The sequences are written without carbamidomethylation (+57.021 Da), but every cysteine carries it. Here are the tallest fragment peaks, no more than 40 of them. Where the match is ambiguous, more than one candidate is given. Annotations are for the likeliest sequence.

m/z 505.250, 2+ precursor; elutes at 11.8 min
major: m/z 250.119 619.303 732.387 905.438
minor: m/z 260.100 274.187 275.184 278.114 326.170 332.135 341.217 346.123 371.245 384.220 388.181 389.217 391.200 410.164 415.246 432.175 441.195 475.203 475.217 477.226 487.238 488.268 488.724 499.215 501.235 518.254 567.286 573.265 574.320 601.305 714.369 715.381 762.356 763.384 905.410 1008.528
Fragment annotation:
274.187: y2
389.217: y3
518.254: y4
619.303: y5
732.387: y6
278.114: b2
391.200: b3
501.235: y4-NH3
714.369: y6-H2O
260.100: b2-H2O
475.217: b4-NH3
250.119: a2
346.123: int TED
Interpretation: NYLTEDVR (99%)
PTMs: none
Explained intensity: 67%
Bonds covered: 5 of 7
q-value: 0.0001
Protein: Calcium-transporting ATPase 1 (PMR1, P13586)
Residues: 416-423
Organism: Saccharomyces cerevisiae
Measured neutral mass: 1008.485 Da
Residues the ladder does not order: N1-Y2, V7-R8

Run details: The sample was obtained from Saccharomyces cerevisiae. Sample details: strain: BY4741; material: isolated vacuoles; genotype: vps35 deletion; time: stationary phase. The protease used was trypsin. Data acquired on timsTOF Pro.